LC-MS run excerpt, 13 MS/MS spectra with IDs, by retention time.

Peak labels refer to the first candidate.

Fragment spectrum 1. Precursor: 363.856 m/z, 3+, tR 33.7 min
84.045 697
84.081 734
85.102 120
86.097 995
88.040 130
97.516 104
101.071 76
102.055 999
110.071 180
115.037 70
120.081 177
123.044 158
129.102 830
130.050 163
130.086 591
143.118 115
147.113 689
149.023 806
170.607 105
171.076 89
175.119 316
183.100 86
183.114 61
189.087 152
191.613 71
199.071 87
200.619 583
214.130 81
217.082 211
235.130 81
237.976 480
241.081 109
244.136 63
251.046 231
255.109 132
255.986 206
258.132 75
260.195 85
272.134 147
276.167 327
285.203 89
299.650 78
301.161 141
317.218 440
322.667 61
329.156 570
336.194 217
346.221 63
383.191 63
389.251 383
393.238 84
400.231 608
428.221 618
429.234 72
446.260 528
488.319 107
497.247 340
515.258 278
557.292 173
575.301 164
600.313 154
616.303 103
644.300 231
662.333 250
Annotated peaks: 147.113 -> y(1), 260.195 -> y(2), 317.218 -> y(3), 446.260 -> y(4), 575.301 -> y(5), 662.333 -> y(6), 272.134 -> b(2), 329.156 -> b(3), 428.221 -> b(4), 515.258 -> b(5), 258.132 -> b(5)++, 644.300 -> b(6), 129.102 -> y(1)-H2O, 130.086 -> y(1)-NH3, 429.234 -> y(4)-NH3, 557.292 -> y(5)-H2O, 322.667 -> y(6)-H2O++, 255.109 -> b(2)-NH3, 497.247 -> b(5)-H2O, 88.040 -> a(1), 244.136 -> a(2), 301.161 -> a(3), 400.231 -> a(4), 616.303 -> a(6), 84.045 -> imm(E-H2O), 84.081 -> imm(K-NH3), 86.097 -> imm(L/I), 102.055 -> imm(E)
Sequence: DRGVSEEGIK (almost certain, 99%)
Chemical formula: C44H76N14O18; Calculated mass: 1088.5462 Da; Cleavages seen: 8 of 9

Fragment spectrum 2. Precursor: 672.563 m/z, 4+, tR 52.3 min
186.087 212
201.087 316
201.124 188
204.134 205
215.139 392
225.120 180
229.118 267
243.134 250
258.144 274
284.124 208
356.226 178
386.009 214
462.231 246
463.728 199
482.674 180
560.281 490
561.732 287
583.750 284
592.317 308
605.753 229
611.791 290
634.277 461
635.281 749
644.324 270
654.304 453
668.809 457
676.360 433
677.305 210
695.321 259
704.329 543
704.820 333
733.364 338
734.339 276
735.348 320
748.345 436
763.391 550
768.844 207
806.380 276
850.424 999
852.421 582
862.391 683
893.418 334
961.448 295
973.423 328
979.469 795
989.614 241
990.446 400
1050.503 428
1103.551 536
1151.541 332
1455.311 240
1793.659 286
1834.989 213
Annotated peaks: 676.360 -> y(6), 763.391 -> y(7), 850.424 -> y(8), 979.469 -> y(9), 1050.503 -> y(10), 1151.541 -> y(11), 229.118 -> b(2), 852.421 -> b(8), 611.791 -> b(12)++, 668.809 -> b(13)++, 704.329 -> b(14)++, 768.844 -> b(15)++, 258.144 -> y(2)-NH3, 356.226 -> y(3)-H2O, 961.448 -> y(9)-H2O, 735.348 -> b(7)-H2O, 695.321 -> b(14)-H2O++, 201.124 -> a(2), 284.124 -> internal-PDA
Sequence: VEDKGHSVPDASNAETAESSNTSVQK (highly likely, 90%)
Chemical formula: C108H175N33O47; Calculated mass: 2686.2318 Da; Cleavages seen: 11 of 25

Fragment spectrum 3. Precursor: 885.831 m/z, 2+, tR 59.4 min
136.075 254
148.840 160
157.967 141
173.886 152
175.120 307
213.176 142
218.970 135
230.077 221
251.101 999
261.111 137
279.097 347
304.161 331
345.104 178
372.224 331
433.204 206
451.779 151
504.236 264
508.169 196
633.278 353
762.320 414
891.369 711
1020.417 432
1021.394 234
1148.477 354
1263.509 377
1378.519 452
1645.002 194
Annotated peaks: 175.120 -> y(1), 304.161 -> y(2), 433.204 -> y(3), 504.236 -> y(4), 633.278 -> y(5), 762.320 -> y(6), 891.369 -> y(7), 1020.417 -> y(8), 1148.477 -> y(9), 1263.509 -> y(10), 1378.519 -> y(11), 279.097 -> b(2), 508.169 -> b(4), 251.101 -> a(2), 230.077 -> internal-ND, 345.104 -> internal-NDD, 136.075 -> imm(Y)
Sequence: DYNDDQEEEEAEER (almost certain, 99%)
Chemical formula: C69H99N19O36; Calculated mass: 1769.6500 Da; Cleavages seen: 12 of 13

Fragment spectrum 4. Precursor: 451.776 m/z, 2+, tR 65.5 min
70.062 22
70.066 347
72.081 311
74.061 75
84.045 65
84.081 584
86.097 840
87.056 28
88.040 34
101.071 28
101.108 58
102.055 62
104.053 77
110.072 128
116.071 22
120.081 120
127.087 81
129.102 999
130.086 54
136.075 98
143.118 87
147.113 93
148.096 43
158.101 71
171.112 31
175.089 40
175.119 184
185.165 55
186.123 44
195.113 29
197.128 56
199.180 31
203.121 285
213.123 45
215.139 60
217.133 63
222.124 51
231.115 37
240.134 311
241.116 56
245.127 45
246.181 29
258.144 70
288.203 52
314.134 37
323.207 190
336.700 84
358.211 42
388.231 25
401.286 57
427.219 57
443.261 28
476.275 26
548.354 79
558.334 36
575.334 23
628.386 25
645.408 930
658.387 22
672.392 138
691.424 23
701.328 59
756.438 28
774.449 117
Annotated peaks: 175.119 -> y(1), 288.203 -> y(2), 401.286 -> y(3), 548.354 -> y(4), 645.408 -> y(5), 323.207 -> y(5)++, 774.449 -> y(6), 258.144 -> b(2), 628.386 -> y(5)-NH3, 756.438 -> y(6)-H2O, 240.134 -> b(2)-H2O, 241.116 -> b(2)-NH3, 101.108 -> a(1), 443.261 -> prec-NH3++, 217.133 -> internal-PF-CO, 245.127 -> internal-PF, 358.211 -> internal-PFI, 70.066 -> imm(P), 84.045 -> imm(E-H2O), 84.081 -> imm(K-NH3), 86.097 -> imm(L/I), 102.055 -> imm(E), 120.081 -> imm(F)
Sequence: KEPFILR (almost certain, 99%)
Chemical formula: C43H71N11O10; Calculated mass: 901.5385 Da; Cleavages seen: 6 of 6; Protein: Glutathione S-transferase F6 (GSTF6, P42760); Organism: Arabidopsis thaliana

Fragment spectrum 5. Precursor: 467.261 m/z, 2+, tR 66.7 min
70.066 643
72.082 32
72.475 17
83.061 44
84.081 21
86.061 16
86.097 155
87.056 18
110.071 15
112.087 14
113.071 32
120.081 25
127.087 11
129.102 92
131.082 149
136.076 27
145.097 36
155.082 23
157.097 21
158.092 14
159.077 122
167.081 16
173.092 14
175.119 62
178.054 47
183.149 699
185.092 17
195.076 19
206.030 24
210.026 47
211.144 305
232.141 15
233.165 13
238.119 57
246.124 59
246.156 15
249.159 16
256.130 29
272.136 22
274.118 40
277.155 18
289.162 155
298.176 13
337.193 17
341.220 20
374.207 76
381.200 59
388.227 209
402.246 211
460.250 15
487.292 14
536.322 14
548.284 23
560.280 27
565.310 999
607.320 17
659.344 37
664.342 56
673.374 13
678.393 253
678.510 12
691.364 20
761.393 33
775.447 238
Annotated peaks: 175.119 -> y(1), 232.141 -> y(2), 289.162 -> y(3), 402.246 -> y(4), 565.310 -> y(5), 678.393 -> y(6), 775.447 -> y(7), 388.227 -> y(7)++, 159.077 -> b(2), 256.130 -> b(3), 158.092 -> y(1)-NH3, 272.136 -> y(3)-NH3, 548.284 -> y(5)-NH3, 238.119 -> b(3)-H2O, 131.082 -> a(2), 157.097 -> internal-SP-CO, 167.081 -> internal-SP-H2O, 183.149 -> internal-PI-CO, 185.092 -> internal-SP, 211.144 -> internal-PI, 249.159 -> internal-IY-CO, 277.155 -> internal-IY, 298.176 -> internal-SPI, 374.207 -> internal-PIY, 487.292 -> internal-PIYL, 70.066 -> imm(P), 86.097 -> imm(L/I), 112.087 -> imm(R-NH3), 136.076 -> imm(Y)
Sequence: ASPIYLGGR (almost certain, 99%)
Chemical formula: C42H68N12O12; Calculated mass: 932.5080 Da; Cleavages seen: 7 of 8

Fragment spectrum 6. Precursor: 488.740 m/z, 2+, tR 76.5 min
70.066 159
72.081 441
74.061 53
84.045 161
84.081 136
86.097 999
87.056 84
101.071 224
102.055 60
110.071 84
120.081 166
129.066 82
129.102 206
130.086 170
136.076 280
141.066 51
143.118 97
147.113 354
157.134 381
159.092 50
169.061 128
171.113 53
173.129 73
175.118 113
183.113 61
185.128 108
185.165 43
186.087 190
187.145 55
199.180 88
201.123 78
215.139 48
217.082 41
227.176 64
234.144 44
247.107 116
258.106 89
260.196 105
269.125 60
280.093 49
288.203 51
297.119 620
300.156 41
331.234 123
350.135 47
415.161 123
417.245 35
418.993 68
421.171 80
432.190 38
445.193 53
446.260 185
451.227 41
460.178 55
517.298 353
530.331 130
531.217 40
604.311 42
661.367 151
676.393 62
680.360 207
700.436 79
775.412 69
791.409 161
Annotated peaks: 147.113 -> y(1), 260.196 -> y(2), 331.234 -> y(3), 446.260 -> y(4), 517.298 -> y(5), 680.360 -> y(6), 169.061 -> b(2), 297.119 -> b(3), 460.178 -> b(4), 531.217 -> b(5), 129.102 -> y(1)-H2O, 130.086 -> y(1)-NH3, 280.093 -> b(3)-NH3, 84.045 -> a(1), 141.066 -> a(2), 269.125 -> a(3), 432.190 -> a(4), 157.134 -> internal-AI-CO, 185.128 -> internal-AI, 186.087 -> internal-GQ, 258.106 -> internal-ADA, 300.156 -> internal-DAI, 350.135 -> internal-YAD, 421.171 -> internal-YADA, 84.081 -> imm(K-NH3), 86.097 -> imm(L/I), 101.071 -> imm(Q), 136.076 -> imm(Y)
Sequence: [Gln->pyro-Glu]-QGQYADAIK (almost certain, 99%)
Chemical formula: C43H65N11O15; Calculated mass: 975.4662 Da; Cleavages seen: 7 of 8

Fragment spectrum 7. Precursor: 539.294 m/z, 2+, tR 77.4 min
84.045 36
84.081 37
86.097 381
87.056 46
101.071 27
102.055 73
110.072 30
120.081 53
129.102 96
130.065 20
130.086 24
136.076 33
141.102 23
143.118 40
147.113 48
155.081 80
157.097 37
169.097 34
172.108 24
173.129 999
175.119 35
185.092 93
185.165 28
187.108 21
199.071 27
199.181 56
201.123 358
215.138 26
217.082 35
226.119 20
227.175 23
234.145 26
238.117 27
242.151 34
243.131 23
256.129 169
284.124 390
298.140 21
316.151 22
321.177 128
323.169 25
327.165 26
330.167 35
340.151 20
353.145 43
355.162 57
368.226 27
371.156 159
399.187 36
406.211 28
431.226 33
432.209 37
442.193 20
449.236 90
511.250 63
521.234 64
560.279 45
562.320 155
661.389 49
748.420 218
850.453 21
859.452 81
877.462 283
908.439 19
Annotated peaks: 147.113 -> y(1), 234.145 -> y(2), 321.177 -> y(3), 449.236 -> y(4), 562.320 -> y(5), 661.389 -> y(6), 748.420 -> y(7), 877.462 -> y(8), 201.123 -> b(2), 330.167 -> b(3), 129.102 -> y(1)-H2O, 130.086 -> y(1)-NH3, 431.226 -> y(4)-H2O, 432.209 -> y(4)-NH3, 859.452 -> y(8)-H2O, 399.187 -> b(4)-H2O, 173.129 -> a(2), 169.097 -> internal-SV-H2O, 187.108 -> internal-SV, 199.071 -> internal-ES-H2O, 217.082 -> internal-ES, 242.151 -> internal-LQ, 298.140 -> internal-ESV-H2O, 316.151 -> internal-ESV, 84.045 -> imm(E-H2O), 84.081 -> imm(K-NH3), 86.097 -> imm(L/I), 101.071 -> imm(Q), 102.055 -> imm(E)
Sequence: SLESVLQSSK (almost certain, 99%)
Chemical formula: C45H80N12O18; Calculated mass: 1076.5714 Da; Cleavages seen: 8 of 9

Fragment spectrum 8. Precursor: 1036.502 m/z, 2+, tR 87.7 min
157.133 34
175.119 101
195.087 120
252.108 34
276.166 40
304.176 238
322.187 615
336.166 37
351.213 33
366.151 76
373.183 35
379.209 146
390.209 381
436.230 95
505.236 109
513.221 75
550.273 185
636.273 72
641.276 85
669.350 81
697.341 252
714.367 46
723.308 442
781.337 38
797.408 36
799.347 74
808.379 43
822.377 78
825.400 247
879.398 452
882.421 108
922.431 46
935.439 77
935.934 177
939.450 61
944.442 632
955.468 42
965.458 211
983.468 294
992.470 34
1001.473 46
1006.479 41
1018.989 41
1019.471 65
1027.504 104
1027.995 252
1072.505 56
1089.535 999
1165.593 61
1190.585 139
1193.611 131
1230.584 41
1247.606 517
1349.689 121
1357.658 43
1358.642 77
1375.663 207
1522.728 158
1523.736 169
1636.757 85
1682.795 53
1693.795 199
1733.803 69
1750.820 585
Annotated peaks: 175.119 -> y(1), 276.166 -> y(2), 390.209 -> y(3), 505.236 -> y(4), 636.273 -> y(5), 723.308 -> y(6), 822.377 -> y(7), 879.398 -> y(8), 1089.535 -> y(10), 1190.585 -> y(11), 1247.606 -> y(12), 1375.663 -> y(13), 1522.728 -> y(14), 1693.795 -> y(16), 1750.820 -> y(17), 944.442 -> y(18)++, 322.187 -> b(3), 379.209 -> b(4), 436.230 -> b(5), 550.273 -> b(6), 697.341 -> b(7), 825.400 -> b(8), 882.421 -> b(9), 983.468 -> b(10), 1193.611 -> b(12), 1349.689 -> b(14), 1682.795 -> b(17), 373.183 -> y(3)-NH3, 1072.505 -> y(10)-NH3, 1230.584 -> y(12)-NH3, 1357.658 -> y(13)-H2O, 1358.642 -> y(13)-NH3, 1733.803 -> y(17)-NH3, 935.439 -> y(18)-H2O++, 935.934 -> y(18)-NH3++, 304.176 -> b(3)-H2O, 808.379 -> b(8)-NH3, 965.458 -> b(10)-H2O, 157.133 -> a(2), 351.213 -> a(4), 669.350 -> a(7), 797.408 -> a(8), 955.468 -> a(10), 1027.504 -> prec-H2O++, 1027.995 -> prec-NH3++, 195.087 -> internal-HG, 252.108 -> internal-HGG, 366.151 -> internal-HGGN, 1523.736 -> y(14) 13C
Sequence: AIHGGNFQGTPIGVSMDNTR (almost certain, 99%)
Chemical formula: C87H138N28O29S; Calculated mass: 2070.9905 Da; Cleavages seen: 17 of 19

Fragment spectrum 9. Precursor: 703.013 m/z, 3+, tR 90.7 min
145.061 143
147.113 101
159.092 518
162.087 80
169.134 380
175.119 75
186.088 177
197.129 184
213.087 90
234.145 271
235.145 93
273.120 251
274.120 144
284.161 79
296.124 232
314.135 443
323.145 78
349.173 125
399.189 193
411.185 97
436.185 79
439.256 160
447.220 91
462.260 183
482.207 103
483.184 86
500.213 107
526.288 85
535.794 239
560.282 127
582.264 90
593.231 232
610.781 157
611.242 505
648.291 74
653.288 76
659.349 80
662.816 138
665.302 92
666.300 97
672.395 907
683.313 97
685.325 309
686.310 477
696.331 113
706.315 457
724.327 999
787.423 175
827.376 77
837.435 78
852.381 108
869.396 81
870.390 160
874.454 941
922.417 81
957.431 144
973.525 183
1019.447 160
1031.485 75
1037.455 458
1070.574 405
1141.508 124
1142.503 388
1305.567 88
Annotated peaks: 147.113 -> y(1), 234.145 -> y(2), 349.173 -> y(3), 462.260 -> y(4), 672.395 -> y(6), 787.423 -> y(7), 874.454 -> y(8), 973.525 -> y(9), 1070.574 -> y(10), 535.794 -> y(10)++, 483.184 -> b(4), 611.242 -> b(5), 724.327 -> b(6), 1037.455 -> b(9), 593.231 -> b(5)-H2O, 706.315 -> b(6)-H2O, 1019.447 -> b(9)-H2O, 696.331 -> a(6), 169.134 -> internal-PV-CO, 197.129 -> internal-PV, 213.087 -> internal-DP, 284.161 -> internal-PVS, 296.124 -> internal-PTD-H2O, 314.135 -> internal-PTD, 399.189 -> internal-DPVS, 411.185 -> internal-PTDP, 439.256 -> internal-DPIL, 526.288 -> internal-PILDS
Sequence: ESEHQIPTDPVSDPILDSK (almost certain, 99%)
Chemical formula: C90H143N23O35; Calculated mass: 2106.0117 Da; Cleavages seen: 12 of 18

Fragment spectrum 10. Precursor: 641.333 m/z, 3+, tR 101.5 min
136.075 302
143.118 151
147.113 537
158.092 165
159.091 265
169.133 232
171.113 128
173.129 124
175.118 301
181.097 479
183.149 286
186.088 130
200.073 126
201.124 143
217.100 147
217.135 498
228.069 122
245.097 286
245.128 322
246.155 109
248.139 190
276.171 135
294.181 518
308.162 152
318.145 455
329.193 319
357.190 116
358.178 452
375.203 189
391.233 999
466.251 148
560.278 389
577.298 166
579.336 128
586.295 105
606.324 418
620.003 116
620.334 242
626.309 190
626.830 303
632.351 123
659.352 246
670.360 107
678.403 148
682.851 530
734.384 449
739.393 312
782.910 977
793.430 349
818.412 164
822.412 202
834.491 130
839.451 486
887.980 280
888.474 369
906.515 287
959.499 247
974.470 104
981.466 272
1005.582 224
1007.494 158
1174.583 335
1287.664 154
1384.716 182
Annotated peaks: 147.113 -> y(1), 294.181 -> y(2), 391.233 -> y(3), 606.324 -> y(5), 981.466 -> y(8), 626.309 -> y(10)++, 682.851 -> y(11)++, 739.393 -> y(12)++, 782.910 -> y(13)++, 839.451 -> y(14)++, 887.980 -> y(15)++, 245.097 -> b(2), 358.178 -> b(3), 276.171 -> y(2)-H2O, 560.278 -> y(9)-H2O++, 181.097 -> b(2)-CH4SO, 217.100 -> a(2), 620.003 -> prec-CH4SO+++, 173.129 -> internal-IS-CO, 201.124 -> internal-IS, 217.135 -> internal-PF-CO, 245.128 -> internal-PF, 136.075 -> imm(Y), 620.334 -> prec-CH4SO+++ 13C, 888.474 -> y(15)++ 13C
Sequence: M[Oxidation]PISLLNRPYDSQPFK (almost certain, 99%)
Chemical formula: C87H136N22O25S; Calculated mass: 1920.9768 Da; Cleavages seen: 11 of 15
Likely interfering peptide: QFVIDVLHPGR (2+), giving 175.118 -> y(1), 329.193 -> y(3), 375.203 -> b(3), 466.251 -> y(4), 579.336 -> y(5), 678.403 -> y(6), 793.430 -> y(7), 906.515 -> y(8), 1005.582 -> y(9)

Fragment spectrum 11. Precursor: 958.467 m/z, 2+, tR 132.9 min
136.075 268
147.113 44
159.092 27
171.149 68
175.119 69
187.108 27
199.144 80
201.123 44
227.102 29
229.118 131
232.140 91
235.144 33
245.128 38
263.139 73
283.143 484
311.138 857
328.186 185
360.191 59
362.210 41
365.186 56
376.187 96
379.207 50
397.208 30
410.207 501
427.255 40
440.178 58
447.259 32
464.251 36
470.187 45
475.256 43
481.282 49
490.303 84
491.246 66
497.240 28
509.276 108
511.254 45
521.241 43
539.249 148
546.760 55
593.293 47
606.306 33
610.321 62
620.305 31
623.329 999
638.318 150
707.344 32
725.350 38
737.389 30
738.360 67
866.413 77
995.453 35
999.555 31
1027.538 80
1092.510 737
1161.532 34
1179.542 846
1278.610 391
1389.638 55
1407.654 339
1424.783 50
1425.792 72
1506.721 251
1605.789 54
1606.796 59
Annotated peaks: 175.119 -> y(1), 232.140 -> y(2), 379.207 -> y(3), 623.329 -> y(5), 738.360 -> y(6), 866.413 -> y(7), 995.453 -> y(8), 1092.510 -> y(9), 546.760 -> y(9)++, 1179.542 -> y(10), 1278.610 -> y(11), 1407.654 -> y(12), 1506.721 -> y(13), 1605.789 -> y(14), 311.138 -> b(2), 410.207 -> b(3), 509.276 -> b(4), 638.318 -> b(5), 737.389 -> b(6), 606.306 -> y(5)-NH3, 1389.638 -> y(12)-H2O, 620.305 -> b(5)-H2O, 283.143 -> a(2), 481.282 -> a(4), 610.321 -> a(5), 171.149 -> internal-VV-CO, 187.108 -> internal-VS, 199.144 -> internal-VV, 201.123 -> internal-VE-CO, 227.102 -> internal-PE, 229.118 -> internal-VE, 235.144 -> internal-YV-CO, 245.128 -> internal-PF, 263.139 -> internal-YV, 328.186 -> internal-VVE, 362.210 -> internal-YVV, 427.255 -> internal-VVEV, 470.187 -> internal-PEQD, 491.246 -> internal-YVVE, 136.075 -> imm(Y), 1606.796 -> y(14) 13C
Sequence: FYVVEVSPEQDPFFGR (almost certain, 99%)
Chemical formula: C91H126N20O26; Calculated mass: 1914.9152 Da; Cleavages seen: 13 of 15

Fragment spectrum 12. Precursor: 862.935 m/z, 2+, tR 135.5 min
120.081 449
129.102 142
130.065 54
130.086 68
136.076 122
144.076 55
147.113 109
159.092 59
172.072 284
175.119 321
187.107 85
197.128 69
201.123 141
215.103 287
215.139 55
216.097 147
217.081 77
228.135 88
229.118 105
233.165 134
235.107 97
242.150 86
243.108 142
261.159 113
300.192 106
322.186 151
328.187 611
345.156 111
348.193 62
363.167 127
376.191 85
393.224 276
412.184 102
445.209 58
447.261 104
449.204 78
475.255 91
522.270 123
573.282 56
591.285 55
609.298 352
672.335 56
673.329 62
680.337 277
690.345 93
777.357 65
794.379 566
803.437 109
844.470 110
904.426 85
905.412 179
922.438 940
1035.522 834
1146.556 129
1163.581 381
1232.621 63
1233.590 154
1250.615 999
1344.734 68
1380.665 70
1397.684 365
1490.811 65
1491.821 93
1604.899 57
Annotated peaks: 175.119 -> y(1), 322.186 -> y(2), 393.224 -> y(3), 522.270 -> y(4), 609.298 -> y(5), 680.337 -> y(6), 794.379 -> y(7), 922.438 -> y(8), 1035.522 -> y(9), 1163.581 -> y(10), 1250.615 -> y(11), 1397.684 -> y(12), 215.103 -> b(2), 328.187 -> b(3), 475.255 -> b(4), 690.345 -> b(6), 803.437 -> b(7), 591.285 -> y(5)-H2O, 777.357 -> y(7)-NH3, 904.426 -> y(8)-H2O, 905.412 -> y(8)-NH3, 1146.556 -> y(10)-NH3, 1233.590 -> y(11)-NH3, 1380.665 -> y(12)-NH3, 672.335 -> b(6)-H2O, 187.107 -> a(2), 300.192 -> a(3), 447.261 -> a(4), 201.123 -> internal-DI-CO, 216.097 -> internal-SQ, 217.081 -> internal-SE, 229.118 -> internal-DI, 233.165 -> internal-IF-CO, 235.107 -> internal-FS, 242.150 -> internal-QL, 243.108 -> internal-QN, 261.159 -> internal-IF, 345.156 -> internal-FSQ-H2O, 348.193 -> internal-IFS, 363.167 -> internal-FSQ, 120.081 -> imm(F)
Sequence: VDIFSQLQNASEAFR (almost certain, 99%)
Chemical formula: C76H117N21O25; Calculated mass: 1723.8529 Da; Cleavages seen: 13 of 14

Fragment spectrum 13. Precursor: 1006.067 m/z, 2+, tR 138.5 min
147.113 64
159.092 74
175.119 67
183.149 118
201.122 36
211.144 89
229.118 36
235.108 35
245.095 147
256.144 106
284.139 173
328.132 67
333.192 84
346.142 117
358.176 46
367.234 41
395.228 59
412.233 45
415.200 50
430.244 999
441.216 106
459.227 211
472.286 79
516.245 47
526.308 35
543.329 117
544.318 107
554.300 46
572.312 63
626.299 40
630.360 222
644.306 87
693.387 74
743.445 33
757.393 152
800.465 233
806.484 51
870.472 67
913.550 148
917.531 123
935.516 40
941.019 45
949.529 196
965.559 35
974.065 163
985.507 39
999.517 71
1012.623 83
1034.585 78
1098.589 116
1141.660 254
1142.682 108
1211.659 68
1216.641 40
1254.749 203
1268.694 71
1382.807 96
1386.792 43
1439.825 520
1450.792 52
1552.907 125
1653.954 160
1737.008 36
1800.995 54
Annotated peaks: 147.113 -> y(1), 333.192 -> y(2), 430.244 -> y(3), 543.329 -> y(4), 630.360 -> y(5), 743.445 -> y(6), 800.465 -> y(7), 913.550 -> y(8), 1012.623 -> y(9), 1141.660 -> y(10), 1254.749 -> y(11), 1382.807 -> y(12), 1439.825 -> y(13), 1552.907 -> y(14), 1653.954 -> y(15), 1800.995 -> y(16), 949.529 -> y(17)++, 211.144 -> b(2), 358.176 -> b(3), 459.227 -> b(4), 572.312 -> b(5), 757.393 -> b(7), 870.472 -> b(8), 999.517 -> b(9), 1098.589 -> b(10), 1211.659 -> b(11), 1268.694 -> b(12), 412.233 -> y(3)-H2O, 526.308 -> y(4)-NH3, 917.531 -> y(17)-CH4SO++, 941.019 -> y(17)-NH3++, 395.228 -> b(4)-CH4SO, 441.216 -> b(4)-H2O, 554.300 -> b(5)-H2O, 935.516 -> b(9)-CH4SO, 1034.585 -> b(10)-CH4SO, 1450.792 -> b(14)-H2O, 183.149 -> a(2), 544.318 -> a(5), 974.065 -> prec-CH4SO++, 201.122 -> internal-IS, 229.118 -> internal-EV, 245.095 -> internal-PM[Oxidation], 256.144 -> internal-PW-CO, 284.139 -> internal-PW, 328.132 -> internal-PM[Oxidation]T-H2O, 346.142 -> internal-PM[Oxidation]T, 516.245 -> internal-PM[Oxidation]TLG, 644.306 -> internal-PM[Oxidation]TLGQ, 159.092 -> imm(W)
Sequence: IPM[Oxidation]TLGQIEVLGISLPWK (almost certain, 99%)
Chemical formula: C94H155N21O25S; Calculated mass: 2010.1224 Da; Cleavages seen: 17 of 17

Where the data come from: This one is from Arabidopsis thaliana. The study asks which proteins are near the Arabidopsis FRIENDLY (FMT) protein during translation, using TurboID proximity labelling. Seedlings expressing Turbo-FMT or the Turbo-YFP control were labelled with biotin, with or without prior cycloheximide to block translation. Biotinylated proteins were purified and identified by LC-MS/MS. Sample details: material: seedlings; time: 8 days growth, 6 h biotin labelling; medium: liquid medium; extract: streptavidin-purified biotinylated proteins, on-bead trypsin digest. Proteolysis: trypsin. These spectra were measured on Q Exactive Plus.